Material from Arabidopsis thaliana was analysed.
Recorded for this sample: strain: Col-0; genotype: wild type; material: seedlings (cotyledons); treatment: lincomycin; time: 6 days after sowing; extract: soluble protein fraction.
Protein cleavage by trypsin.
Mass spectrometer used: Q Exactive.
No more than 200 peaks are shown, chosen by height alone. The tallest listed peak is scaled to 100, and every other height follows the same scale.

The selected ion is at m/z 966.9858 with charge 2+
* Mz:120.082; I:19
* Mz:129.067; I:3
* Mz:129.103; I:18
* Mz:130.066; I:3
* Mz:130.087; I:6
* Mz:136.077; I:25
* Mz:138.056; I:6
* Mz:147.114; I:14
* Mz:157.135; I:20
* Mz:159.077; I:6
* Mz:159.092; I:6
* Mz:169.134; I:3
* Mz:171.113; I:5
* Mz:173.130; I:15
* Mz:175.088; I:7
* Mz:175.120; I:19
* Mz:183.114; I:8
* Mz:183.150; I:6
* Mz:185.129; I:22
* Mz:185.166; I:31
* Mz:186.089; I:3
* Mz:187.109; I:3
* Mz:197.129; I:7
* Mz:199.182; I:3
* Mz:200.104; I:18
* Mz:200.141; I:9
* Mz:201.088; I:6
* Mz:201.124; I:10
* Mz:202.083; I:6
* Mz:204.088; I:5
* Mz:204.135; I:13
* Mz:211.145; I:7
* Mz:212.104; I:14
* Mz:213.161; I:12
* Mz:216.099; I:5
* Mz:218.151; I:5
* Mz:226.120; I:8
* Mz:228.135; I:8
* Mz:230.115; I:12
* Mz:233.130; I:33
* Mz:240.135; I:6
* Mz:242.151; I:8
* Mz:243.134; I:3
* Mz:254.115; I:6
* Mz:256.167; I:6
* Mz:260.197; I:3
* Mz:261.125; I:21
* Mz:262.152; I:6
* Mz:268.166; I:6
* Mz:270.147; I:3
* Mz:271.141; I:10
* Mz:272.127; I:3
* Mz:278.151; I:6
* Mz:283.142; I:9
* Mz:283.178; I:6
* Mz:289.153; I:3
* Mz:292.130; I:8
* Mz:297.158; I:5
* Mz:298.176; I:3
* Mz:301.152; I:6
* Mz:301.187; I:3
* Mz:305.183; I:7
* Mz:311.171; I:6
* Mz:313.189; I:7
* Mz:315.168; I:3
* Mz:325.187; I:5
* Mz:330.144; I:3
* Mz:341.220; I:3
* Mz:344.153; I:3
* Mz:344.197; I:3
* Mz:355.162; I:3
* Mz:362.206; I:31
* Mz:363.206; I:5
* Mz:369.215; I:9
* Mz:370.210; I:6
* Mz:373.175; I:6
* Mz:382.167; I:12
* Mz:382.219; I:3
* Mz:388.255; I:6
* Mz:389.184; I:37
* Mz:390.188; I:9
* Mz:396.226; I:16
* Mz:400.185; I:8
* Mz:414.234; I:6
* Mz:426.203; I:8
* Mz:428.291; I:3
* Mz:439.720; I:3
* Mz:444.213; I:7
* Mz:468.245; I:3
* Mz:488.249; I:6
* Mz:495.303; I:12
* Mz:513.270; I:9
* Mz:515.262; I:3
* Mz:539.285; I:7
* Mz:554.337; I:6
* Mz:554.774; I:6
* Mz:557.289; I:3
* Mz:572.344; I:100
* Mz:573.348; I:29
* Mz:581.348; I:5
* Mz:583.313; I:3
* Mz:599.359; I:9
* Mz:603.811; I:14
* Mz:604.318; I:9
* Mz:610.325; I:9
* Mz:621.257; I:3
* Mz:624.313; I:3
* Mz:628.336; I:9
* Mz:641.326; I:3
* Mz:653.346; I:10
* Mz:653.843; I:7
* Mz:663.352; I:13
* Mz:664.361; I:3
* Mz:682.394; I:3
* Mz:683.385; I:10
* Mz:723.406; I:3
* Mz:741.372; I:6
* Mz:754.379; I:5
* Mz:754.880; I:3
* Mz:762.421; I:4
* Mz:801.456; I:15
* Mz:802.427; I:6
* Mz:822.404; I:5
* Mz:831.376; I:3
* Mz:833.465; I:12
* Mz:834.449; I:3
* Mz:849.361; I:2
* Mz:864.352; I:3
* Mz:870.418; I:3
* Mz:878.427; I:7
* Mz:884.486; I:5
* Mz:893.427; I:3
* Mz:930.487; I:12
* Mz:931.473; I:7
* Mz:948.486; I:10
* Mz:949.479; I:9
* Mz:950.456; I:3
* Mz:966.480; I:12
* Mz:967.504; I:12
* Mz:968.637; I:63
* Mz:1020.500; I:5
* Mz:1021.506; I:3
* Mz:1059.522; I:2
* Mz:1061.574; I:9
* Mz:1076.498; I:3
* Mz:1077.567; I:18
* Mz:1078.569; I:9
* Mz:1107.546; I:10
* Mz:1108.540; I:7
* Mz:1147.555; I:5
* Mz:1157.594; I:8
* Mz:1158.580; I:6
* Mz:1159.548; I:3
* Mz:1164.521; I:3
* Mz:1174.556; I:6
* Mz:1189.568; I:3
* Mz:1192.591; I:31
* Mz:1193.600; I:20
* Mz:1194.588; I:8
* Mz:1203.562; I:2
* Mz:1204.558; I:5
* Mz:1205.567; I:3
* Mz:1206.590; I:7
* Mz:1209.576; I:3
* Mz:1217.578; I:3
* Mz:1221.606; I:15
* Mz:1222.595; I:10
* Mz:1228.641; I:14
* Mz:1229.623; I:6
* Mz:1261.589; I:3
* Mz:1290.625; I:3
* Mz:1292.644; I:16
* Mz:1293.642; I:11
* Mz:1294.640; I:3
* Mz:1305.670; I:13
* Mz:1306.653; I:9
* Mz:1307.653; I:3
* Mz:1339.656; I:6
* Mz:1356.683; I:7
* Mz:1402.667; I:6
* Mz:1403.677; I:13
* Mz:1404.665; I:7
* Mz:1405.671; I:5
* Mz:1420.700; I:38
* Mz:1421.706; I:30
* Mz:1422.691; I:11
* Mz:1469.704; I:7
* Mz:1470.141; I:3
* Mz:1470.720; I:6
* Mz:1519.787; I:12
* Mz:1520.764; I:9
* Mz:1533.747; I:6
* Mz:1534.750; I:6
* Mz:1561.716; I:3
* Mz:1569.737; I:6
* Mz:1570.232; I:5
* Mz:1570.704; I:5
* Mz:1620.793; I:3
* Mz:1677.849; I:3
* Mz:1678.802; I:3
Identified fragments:
147.114 y(1) +K
218.151 y(2) +A
388.255 y(4) +GL
663.352 y(6) +M[Oxidation]Q
762.421 y(7) +V
833.465 y(8) +A
948.486 y(9) +D
1061.574 y(10) +L
1221.606 y(11) +C[Carbamidomethyl]
1292.644 y(12) +A
1420.700 y(13) +Q
201.088 b(2) +EA
272.127 b(3) +A
400.185 b(4) +Q
513.270 b(5) +L
641.326 b(6) +Q
129.103 y(1)-H2O
130.087 y(1)-NH3
200.141 y(2)-H2O
201.124 y(2)-NH3
599.359 y(6)-CH4SO
884.486 y(9)-CH4SO
930.487 y(9)-H2O
1228.641 y(12)-CH4SO
1403.677 y(13)-NH3
254.115 b(3)-H2O
664.361 y(6) iso1
1293.642 y(12) iso1
1294.640 y(12) iso2
1421.706 y(13) iso1
ID: EAAQLQAC[Carbamidomethyl]LDAVM[Oxidation]QGLAK [0.99]
Modifications: carbamidomethylation on C8 and oxidation on M13 | Chemical formula: C80H137N23O28S2 | Bond coverage: 14 of 17 | Observed mass: 1931.957 Da | Residues the ladder does not order: E1-A2, M13-Q14, G15-L16